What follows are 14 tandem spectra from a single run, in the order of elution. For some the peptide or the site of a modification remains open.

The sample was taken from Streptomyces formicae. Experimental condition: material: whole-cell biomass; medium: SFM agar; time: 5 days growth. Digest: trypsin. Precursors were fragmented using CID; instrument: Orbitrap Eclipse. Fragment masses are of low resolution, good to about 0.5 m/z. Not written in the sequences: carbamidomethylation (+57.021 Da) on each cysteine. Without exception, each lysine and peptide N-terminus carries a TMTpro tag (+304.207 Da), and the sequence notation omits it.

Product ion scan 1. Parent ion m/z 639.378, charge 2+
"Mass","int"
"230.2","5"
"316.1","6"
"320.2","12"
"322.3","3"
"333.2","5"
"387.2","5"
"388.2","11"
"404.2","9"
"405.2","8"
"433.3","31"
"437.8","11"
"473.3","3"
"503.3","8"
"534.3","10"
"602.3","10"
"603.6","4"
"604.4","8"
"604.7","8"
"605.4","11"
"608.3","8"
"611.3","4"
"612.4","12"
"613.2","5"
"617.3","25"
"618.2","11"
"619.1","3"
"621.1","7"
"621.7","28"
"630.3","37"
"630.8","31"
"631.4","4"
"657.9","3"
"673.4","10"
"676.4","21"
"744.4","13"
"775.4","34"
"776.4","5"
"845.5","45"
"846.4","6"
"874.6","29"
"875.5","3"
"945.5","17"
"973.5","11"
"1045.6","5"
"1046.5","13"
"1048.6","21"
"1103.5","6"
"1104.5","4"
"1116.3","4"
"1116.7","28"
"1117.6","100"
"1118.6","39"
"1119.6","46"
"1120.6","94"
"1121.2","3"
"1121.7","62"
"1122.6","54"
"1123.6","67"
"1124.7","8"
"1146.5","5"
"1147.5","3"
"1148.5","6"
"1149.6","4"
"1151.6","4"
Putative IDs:
  QTAAVVATGR (0.99)
PTMs: only the fixed ones | Elemental formula: C48[13C]7H97N15[15N]2O17 | Monoisotopic mass: 1276.7424 Da | Intensity explained: 30% | Cleavages seen: 9 of 9 | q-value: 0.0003 | Measured neutral mass: 1276.741 Da
Assigned peaks: y3 = 333.2 | y4 = 404.2 | y5 = 503.3 | y6 = 602.3 | y7 = 673.4 | y8 = 744.4 | y9 = 845.5 | b1 = 433.3 | b2 = 534.3 | b3 = 605.4 | b4 = 676.4 | b5 = 775.4 | b6 = 874.6 | b7 = 945.5 | b8 = 1046.5 | b9 = 1103.5 | y3-NH3 = 316.1 | y4-NH3 = 387.2 | precursor-H2O(2+) = 630.3 | b5 iso1 = 776.4 | y9 iso1 = 846.4 | b6 iso1 = 875.5 | b9 iso1 = 1104.5

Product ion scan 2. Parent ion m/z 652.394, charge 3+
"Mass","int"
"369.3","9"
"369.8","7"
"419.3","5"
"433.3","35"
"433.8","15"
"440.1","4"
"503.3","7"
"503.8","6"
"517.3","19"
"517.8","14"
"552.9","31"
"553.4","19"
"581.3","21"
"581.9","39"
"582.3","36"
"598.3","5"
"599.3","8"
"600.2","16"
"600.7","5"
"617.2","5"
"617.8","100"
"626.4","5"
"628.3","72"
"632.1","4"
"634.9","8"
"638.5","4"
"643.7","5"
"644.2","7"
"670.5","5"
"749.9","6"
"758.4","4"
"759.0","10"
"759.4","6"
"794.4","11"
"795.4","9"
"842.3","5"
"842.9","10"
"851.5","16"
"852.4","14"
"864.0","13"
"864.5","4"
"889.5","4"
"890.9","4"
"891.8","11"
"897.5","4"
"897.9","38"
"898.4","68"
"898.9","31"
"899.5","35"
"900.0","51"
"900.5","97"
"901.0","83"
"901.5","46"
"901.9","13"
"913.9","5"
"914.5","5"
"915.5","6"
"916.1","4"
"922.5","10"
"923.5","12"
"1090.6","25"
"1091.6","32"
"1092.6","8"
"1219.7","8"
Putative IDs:
  KQPAAGPVSAPAPR (0.90)
PTMs: only the fixed ones | Elemental formula: C75[13C]14H149N21[15N]4O23 | Monoisotopic mass: 1954.1609 Da | Intensity explained: 16% | Cleavages seen: 8 of 13 | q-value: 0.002 | Measured neutral mass: 1954.160 Da
Assigned peaks: y4 = 440.1 | y6 = 598.3 | y8 = 794.4 | y9 = 851.5 | y10 = 922.5 | y12 = 1090.6 | b1(2+) = 369.3 | b2(2+) = 433.3 | b4(2+) = 517.3 | b5(2+) = 552.9 | b10(2+) = 758.4 | b12(2+) = 842.9 | y6-NH3 or b6(2+) = 581.3

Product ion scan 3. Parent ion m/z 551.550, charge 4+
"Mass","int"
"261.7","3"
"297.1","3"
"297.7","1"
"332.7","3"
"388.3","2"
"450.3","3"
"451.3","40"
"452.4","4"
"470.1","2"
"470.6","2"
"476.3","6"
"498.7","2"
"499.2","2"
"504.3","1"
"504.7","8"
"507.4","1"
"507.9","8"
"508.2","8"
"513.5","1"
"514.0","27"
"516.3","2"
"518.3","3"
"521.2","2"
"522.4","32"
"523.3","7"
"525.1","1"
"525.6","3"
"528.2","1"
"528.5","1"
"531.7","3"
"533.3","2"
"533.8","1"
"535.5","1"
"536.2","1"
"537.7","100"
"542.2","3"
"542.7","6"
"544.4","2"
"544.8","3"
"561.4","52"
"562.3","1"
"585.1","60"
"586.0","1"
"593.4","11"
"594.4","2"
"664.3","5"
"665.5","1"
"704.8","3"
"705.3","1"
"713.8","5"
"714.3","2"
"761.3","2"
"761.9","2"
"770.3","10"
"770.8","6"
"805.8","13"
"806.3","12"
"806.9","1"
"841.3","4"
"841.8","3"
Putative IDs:
  ESDHGMHVAGTIAAAK (0.99)
PTMs: only the fixed ones | Elemental formula: C82[13C]14H157N23[15N]4O29S | Monoisotopic mass: 2202.1712 Da | Intensity explained: 73% | Cleavages seen: 5 of 15 | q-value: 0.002 | Measured neutral mass: 2202.171 Da
Assigned peaks: y1 = 451.3 | y2 = 522.4 | y3 = 593.4 | y4 = 664.3 | b2 = 521.2 | b12(2+) = 770.3 | b12(3+) = 514.0 | b13(2+) = 805.8 | b13(3+) = 537.7 | b14(3+) = 561.4 | b15(3+) = 585.1 | y1 iso1 = 452.4 | y2 iso1 = 523.3 | y3 iso1 = 594.4 | y4 iso1 = 665.5

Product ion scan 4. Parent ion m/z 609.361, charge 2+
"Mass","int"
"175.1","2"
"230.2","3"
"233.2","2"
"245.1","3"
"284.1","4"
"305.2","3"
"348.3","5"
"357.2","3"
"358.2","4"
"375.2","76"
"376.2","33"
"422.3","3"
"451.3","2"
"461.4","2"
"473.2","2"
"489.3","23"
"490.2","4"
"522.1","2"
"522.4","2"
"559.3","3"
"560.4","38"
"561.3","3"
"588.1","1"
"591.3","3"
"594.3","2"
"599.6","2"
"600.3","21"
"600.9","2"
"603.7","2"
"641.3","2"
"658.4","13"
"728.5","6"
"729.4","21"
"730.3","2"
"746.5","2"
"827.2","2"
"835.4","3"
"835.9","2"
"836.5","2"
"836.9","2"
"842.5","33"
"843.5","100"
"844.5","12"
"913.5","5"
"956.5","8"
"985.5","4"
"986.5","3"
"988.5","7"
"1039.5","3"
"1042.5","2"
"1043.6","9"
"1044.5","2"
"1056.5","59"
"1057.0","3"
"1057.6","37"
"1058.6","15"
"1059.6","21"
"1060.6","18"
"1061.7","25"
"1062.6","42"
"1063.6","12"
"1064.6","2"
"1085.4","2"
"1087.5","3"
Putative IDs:
  AIAPADLSR (0.99)
PTMs: only the fixed ones | Elemental formula: C47[13C]7H93N13[15N]2O16 | Monoisotopic mass: 1216.7100 Da | Intensity explained: 52% | Cleavages seen: 7 of 8 | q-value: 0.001 | Measured neutral mass: 1216.707 Da
Assigned peaks: y1 = 175.1 | y3 = 375.2 | y6 = 658.4 | y7 = 729.4 | y8 = 842.5 | b2 = 489.3 | b3 = 560.4 | b5 = 728.5 | b6 = 843.5 | b7 = 956.5 | b8 = 1043.6 | y2-NH3 = 245.1 | y3-H2O = 357.2 | y3-NH3 = 358.2 | a1 = 348.3 | a2 = 461.4 | precursor-H2O(2+) = 600.3 | y7 iso1 = 730.3 | b6 iso1 = 844.5 | b8 iso1 = 1044.5

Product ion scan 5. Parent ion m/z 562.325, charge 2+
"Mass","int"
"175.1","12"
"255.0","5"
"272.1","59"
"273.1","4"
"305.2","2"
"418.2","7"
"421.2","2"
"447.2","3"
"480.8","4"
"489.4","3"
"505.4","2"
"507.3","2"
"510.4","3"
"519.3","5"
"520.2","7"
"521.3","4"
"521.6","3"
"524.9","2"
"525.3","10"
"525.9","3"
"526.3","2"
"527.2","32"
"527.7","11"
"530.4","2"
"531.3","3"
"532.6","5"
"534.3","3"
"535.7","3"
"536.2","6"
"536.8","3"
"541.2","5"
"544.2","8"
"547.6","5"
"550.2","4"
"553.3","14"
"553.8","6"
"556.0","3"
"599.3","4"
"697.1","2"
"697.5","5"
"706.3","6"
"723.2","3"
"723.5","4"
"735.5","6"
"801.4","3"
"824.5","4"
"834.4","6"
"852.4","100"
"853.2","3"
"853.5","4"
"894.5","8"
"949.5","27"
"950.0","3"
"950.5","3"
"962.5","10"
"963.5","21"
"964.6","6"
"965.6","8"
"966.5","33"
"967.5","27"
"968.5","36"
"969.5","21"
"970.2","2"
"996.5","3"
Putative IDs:
  LAAYEPR (0.80)
  none of these (0.20)
Measured neutral mass: 1122.635 Da
Assigned peaks: y1 = 175.1 | y2 = 272.1 | y6 = 706.3 | b2 = 489.4 | b4 = 723.5 | b5 = 852.4 | b6 = 949.5 | b5-H2O = 834.4 | a5 = 824.5 | precursor-H2O(2+) = 553.3

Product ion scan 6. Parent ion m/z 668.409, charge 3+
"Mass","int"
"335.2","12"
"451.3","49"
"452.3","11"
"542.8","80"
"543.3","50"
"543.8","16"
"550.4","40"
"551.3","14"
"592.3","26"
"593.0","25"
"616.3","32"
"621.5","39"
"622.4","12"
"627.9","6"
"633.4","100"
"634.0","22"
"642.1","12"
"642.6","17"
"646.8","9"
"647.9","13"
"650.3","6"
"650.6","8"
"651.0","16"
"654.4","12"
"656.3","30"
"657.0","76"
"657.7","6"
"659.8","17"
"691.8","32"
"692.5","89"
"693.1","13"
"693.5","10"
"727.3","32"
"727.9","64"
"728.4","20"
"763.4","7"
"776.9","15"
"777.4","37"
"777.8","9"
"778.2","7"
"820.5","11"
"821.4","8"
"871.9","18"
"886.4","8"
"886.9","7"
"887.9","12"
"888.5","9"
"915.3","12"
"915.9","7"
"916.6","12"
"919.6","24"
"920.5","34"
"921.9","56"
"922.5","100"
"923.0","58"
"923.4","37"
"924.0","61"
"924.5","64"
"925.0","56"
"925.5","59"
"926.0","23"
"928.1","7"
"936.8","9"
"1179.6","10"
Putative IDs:
  KMTDVQAAVK (0.99)
PTMs: only the fixed ones | Elemental formula: C70[13C]21H158N16[15N]6O24S | Monoisotopic mass: 2002.2067 Da | Intensity explained: 32% | Cleavages seen: 7 of 9 | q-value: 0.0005 | Measured neutral mass: 2002.205 Da
Assigned peaks: y1 = 451.3 | y2 = 550.4 | y3 = 621.5 | y4 = 692.5 | y5 = 820.5 | y6 = 919.6 | y9(2+) = 634.0 | b4(2+) = 542.8 | b5(2+) = 592.3 | b6(2+) = 656.3 | b7(2+) = 691.8 | b8(2+) = 727.9 | b9(2+) = 777.4 | y1 iso1 = 452.3 | y2 iso1 = 551.3 | y3 iso1 = 622.4

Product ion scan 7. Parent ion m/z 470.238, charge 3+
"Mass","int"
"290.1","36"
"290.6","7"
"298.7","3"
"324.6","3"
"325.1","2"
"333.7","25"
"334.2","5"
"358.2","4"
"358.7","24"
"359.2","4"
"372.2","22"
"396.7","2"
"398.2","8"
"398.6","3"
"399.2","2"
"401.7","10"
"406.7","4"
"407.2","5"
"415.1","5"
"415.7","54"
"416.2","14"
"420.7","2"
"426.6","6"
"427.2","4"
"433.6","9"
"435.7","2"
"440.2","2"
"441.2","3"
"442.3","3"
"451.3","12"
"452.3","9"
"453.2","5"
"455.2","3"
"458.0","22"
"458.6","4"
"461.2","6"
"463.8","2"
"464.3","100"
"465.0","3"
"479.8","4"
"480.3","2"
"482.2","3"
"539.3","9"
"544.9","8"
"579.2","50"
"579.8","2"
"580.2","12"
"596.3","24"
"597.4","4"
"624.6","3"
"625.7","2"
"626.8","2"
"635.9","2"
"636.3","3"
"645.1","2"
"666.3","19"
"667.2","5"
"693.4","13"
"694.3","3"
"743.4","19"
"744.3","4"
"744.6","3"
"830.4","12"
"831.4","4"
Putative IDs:
  YAGFSPCFR (0.99)
PTMs: only the fixed ones | Elemental formula: C59[13C]7H94N14[15N]2O16S | Monoisotopic mass: 1407.6930 Da | Intensity explained: 47% | Cleavages seen: 5 of 8 | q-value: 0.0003 | Measured neutral mass: 1407.692 Da
Assigned peaks: y3 = 482.2 | y4 = 579.2 | y4(2+) = 290.1 | y5 = 666.3 | y5(2+) = 333.7 | y7(2+) = 435.7 | b2 = 539.3 | b3 = 596.3 | b4 = 743.4 | b4(2+) = 372.2 | b5 = 830.4 | b5(2+) = 415.7 | y6-H2O(2+) = 398.2 | a1 = 440.2 | b3 iso1 = 597.4 | y5 iso1 = 667.2 | b4 iso1 = 744.3 | b5 iso1 = 831.4

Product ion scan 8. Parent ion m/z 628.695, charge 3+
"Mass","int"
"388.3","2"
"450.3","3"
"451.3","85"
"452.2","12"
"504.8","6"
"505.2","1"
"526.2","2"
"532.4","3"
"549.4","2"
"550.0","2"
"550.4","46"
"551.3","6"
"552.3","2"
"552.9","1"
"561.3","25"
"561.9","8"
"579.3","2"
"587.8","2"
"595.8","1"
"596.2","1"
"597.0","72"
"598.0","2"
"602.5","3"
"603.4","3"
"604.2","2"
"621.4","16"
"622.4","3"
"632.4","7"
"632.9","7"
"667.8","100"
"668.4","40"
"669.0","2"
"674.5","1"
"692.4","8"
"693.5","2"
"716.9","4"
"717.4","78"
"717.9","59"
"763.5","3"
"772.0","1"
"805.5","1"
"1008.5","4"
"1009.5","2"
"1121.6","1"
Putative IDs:
  YAQPDEIAAAVK (0.99)
PTMs: only the fixed ones | Elemental formula: C73[13C]14H140N16[15N]4O25 | Monoisotopic mass: 1883.0650 Da | Intensity explained: 76% | Cleavages seen: 6 of 11 | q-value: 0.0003 | Measured neutral mass: 1883.063 Da
Assigned peaks: y1 = 451.3 | y2 = 550.4 | y3 = 621.4 | y4 = 692.4 | y5 = 763.5 | b6 = 1008.5 | b6(2+) = 504.8 | b7 = 1121.6 | b8(2+) = 597.0 | b9(2+) = 632.4 | b10(2+) = 667.8 | b11(2+) = 717.4 | y2-H2O = 532.4 | b7(2+) or y8(2+) = 561.3 | y1 iso1 = 452.2 | y2 iso1 = 551.3 | y3 iso1 = 622.4 | y4 iso1 = 693.5 | b6 iso1 = 1009.5

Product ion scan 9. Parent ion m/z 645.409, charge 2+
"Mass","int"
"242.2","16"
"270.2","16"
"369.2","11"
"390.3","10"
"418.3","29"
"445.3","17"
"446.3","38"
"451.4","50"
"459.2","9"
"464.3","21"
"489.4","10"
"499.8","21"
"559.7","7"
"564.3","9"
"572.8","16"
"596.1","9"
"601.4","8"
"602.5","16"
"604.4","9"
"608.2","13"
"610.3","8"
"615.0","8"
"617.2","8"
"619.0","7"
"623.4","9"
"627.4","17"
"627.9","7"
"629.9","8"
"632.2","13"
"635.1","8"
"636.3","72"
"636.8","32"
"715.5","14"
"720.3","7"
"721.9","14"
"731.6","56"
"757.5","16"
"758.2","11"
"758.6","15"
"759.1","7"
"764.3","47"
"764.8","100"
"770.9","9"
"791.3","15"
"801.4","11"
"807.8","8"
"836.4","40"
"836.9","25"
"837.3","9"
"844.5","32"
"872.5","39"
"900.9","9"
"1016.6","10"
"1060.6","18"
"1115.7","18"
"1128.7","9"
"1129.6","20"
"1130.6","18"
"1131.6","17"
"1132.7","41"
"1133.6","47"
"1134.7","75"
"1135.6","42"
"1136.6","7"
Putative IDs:
  LALLETAVR (0.99)
PTMs: only the fixed ones | Elemental formula: C52[13C]7H105N13[15N]2O16 | Monoisotopic mass: 1288.8039 Da | Intensity explained: 22% | Cleavages seen: 7 of 8 | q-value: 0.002 | Measured neutral mass: 1288.803 Da
Assigned peaks: y4 = 446.3 | y7 = 801.4 | y8 = 872.5 | b1 = 418.3 | b2 = 489.4 | b3 = 602.5 | b4 = 715.5 | b5 = 844.5 | b7 = 1016.6 | b8 = 1115.7 | a1 = 390.3 | precursor-H2O(2+) = 636.3

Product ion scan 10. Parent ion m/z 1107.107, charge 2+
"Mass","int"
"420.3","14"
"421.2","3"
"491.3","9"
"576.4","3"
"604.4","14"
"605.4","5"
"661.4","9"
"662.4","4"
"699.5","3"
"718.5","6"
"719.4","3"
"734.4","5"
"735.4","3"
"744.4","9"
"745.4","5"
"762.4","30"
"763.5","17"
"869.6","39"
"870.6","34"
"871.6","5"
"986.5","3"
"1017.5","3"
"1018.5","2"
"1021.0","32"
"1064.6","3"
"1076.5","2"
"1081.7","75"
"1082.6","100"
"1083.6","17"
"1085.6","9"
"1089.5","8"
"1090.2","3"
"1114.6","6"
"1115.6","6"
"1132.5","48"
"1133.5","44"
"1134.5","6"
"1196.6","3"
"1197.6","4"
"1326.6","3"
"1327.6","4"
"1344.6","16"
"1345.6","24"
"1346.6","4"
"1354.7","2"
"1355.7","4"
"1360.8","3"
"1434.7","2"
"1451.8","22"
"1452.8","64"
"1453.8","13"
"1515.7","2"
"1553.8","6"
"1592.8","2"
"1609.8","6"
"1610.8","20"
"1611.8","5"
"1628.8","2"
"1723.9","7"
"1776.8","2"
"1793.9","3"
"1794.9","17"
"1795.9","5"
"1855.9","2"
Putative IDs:
  DALGTPGTDPDGILQVALR (0.99)
PTMs: only the fixed ones | Elemental formula: C90[13C]7H162N24[15N]2O32 | Monoisotopic mass: 2212.2024 Da | Intensity explained: 46% | Cleavages seen: 10 of 18 | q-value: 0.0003 | Measured neutral mass: 2212.199 Da
Assigned peaks: y6 = 699.5 | y8 = 869.6 | y10 = 1081.7 | y11 = 1196.6 | y13 = 1354.7 | y14 = 1451.8 | y18 = 1793.9 | b1 = 420.3 | b2 = 491.3 | b3 = 604.4 | b4 = 661.4 | b5 = 762.4 | b8 = 1017.5 | b9 = 1132.5 | b11 = 1344.6 | y10-NH3 = 1064.6 | y14-NH3 = 1434.7 | y16-NH3 = 1592.8 | b5-H2O = 744.4 | b9-H2O = 1114.6 | b9-NH3 = 1115.6 | b11-H2O = 1326.6 | b11-NH3 = 1327.6 | b14-NH3 = 1610.8 | a3 = 576.4 | a5 = 734.4 | b1 iso1 = 421.2 | b3 iso1 = 605.4 | b4 iso1 = 662.4 | b5 iso1 = 763.5 | b14-NH3 iso1 = 1611.8

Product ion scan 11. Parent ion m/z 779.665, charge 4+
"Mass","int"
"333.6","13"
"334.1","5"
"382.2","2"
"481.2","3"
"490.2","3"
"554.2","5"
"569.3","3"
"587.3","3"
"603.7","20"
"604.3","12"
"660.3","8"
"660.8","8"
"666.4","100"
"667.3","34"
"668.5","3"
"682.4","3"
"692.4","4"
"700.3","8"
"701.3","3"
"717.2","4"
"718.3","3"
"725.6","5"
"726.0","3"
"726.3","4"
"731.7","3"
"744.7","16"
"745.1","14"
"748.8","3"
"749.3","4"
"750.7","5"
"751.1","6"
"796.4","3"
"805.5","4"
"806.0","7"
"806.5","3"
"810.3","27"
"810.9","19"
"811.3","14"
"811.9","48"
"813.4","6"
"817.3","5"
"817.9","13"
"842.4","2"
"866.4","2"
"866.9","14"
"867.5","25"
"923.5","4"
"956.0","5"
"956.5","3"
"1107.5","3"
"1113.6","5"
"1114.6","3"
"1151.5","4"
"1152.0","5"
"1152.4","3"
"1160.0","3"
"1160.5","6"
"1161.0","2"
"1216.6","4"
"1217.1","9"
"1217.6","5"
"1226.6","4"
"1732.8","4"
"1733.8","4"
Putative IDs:
  DGSQASEQVLNWLPYSLGSIPPTVPR (0.90)
PTMs: only the fixed ones | Elemental formula: C134[13C]7H220N34[15N]2O43 | Monoisotopic mass: 3114.6311 Da | Intensity explained: 43% | Cleavages seen: 9 of 25 | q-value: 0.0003 | Measured neutral mass: 3114.631 Da
Assigned peaks: y5 = 569.3 | y6 = 666.4 | y6(2+) = 333.6 | y8 = 866.4 | y9 = 923.5 | b8 = 1107.5 | b9(2+) = 603.7 | b10(2+) = 660.3 | b12(2+) = 810.3 | b13 = 1732.8 | b13(2+) = 866.9 | b20-H2O(2+) or b20-NH3(2+) = 1217.1 | y6 iso1 = 667.3 | b13 iso1 = 1733.8

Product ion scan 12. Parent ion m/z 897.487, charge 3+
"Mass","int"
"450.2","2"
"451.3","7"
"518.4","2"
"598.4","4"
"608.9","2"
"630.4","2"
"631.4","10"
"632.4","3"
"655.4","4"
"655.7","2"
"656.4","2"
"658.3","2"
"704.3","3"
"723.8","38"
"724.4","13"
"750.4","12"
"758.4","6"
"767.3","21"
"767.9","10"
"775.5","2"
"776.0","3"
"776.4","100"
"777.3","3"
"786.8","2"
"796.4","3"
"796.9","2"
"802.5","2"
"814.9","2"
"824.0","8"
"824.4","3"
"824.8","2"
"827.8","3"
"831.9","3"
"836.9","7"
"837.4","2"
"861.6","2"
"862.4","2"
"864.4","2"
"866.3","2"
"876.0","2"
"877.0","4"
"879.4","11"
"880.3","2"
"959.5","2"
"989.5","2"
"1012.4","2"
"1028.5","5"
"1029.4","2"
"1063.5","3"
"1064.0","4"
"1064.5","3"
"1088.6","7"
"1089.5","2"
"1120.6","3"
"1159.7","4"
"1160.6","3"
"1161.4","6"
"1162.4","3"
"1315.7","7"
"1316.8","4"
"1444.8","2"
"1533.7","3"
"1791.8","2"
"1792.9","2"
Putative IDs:
  NVIPNFVAGVEM(+15.99)AEPFGFK (0.90)
PTMs: oxidation on M12 | Elemental formula: C113[13C]14H194N24[15N]4O33S | Monoisotopic mass: 2689.4435 Da | Intensity explained: 24% | Cleavages seen: 15 of 18 | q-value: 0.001 | Measured neutral mass: 2689.439 Da
Assigned peaks: y1 = 451.3 | y2 = 598.4 | y3 = 655.4 | y4 = 802.5 | y5(2+) = 450.2 | y6 = 1028.5 | b2 = 518.4 | b3 = 631.4 | b6 = 989.5 | b7 = 1088.6 | b8 = 1159.7 | b9(2+) = 608.9 | b10 = 1315.7 | b10(2+) = 658.3 | b11 = 1444.8 | b12(2+) = 796.4 | b13(2+) = 831.9 | b14 = 1791.8 | b18(2+) = 1120.6 | b5-H2O = 824.4 | b3 iso1 = 632.4 | y6 iso1 = 1029.4 | b7 iso1 = 1089.5 | b8 iso1 = 1160.6 | b10 iso1 = 1316.8 | b14 iso1 = 1792.9

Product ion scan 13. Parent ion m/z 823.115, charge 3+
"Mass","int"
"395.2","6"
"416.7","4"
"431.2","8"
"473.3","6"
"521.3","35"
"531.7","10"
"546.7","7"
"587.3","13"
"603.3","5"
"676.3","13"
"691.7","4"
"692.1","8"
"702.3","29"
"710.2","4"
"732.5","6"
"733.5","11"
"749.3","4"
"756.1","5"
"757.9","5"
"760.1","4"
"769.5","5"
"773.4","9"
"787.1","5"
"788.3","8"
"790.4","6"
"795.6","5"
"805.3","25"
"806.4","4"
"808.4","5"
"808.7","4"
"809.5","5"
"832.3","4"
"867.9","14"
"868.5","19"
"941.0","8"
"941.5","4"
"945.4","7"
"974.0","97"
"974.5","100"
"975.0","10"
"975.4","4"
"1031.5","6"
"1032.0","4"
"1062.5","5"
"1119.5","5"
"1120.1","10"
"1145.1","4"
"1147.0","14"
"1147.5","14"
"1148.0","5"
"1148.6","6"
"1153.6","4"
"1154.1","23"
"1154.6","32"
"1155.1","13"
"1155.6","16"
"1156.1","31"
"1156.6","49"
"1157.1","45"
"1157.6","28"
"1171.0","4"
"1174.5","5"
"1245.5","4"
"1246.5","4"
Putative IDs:
  TDPDVIFLAEAFTRPAMLR (0.90)
PTMs: only the fixed ones | Elemental formula: C106[13C]7H180N26[15N]2O31S | Monoisotopic mass: 2466.3266 Da | Intensity explained: 27% | Cleavages seen: 8 of 18 | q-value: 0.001 | Measured neutral mass: 2466.323 Da
Assigned peaks: y5 = 587.3 | y9 = 1062.5 | y9(2+) = 531.7 | y15(2+) = 868.5 | y17(2+) = 974.5 | y18(2+) = 1031.5 | b2 = 521.3 | b4 = 733.5 | b5 = 832.3 | b6 = 945.4 | b14(2+) = 941.0 | b18(2+) = 1147.5

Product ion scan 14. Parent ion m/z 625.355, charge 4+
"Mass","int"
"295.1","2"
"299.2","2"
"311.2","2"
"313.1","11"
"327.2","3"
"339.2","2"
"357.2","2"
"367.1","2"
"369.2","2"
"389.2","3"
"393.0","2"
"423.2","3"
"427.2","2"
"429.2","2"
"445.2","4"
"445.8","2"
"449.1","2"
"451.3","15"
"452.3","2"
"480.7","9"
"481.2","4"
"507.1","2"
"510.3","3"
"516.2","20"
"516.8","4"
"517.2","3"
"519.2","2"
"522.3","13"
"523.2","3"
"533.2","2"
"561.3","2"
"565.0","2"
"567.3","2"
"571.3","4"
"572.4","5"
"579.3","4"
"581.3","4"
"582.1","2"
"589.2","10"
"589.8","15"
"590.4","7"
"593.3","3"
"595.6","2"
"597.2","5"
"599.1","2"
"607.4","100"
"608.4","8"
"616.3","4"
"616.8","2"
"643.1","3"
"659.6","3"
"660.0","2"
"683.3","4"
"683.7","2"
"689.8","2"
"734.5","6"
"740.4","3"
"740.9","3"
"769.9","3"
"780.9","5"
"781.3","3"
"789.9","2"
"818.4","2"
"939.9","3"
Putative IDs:
  DADAVLAAFAETVGEIVAK (0.90)
PTMs: only the fixed ones | Elemental formula: C100[13C]14H186N22[15N]4O35 | Monoisotopic mass: 2497.3925 Da | Intensity explained: 22% | Cleavages seen: 5 of 18 | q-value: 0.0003 | Measured neutral mass: 2497.391 Da
Assigned peaks: y1 = 451.3 | y2 = 522.3 | y12(2+) = 769.9 | b7(2+) = 480.7 | b8(2+) = 516.2 | b9(2+) = 589.8 | y1 iso1 = 452.3 | y2 iso1 = 523.2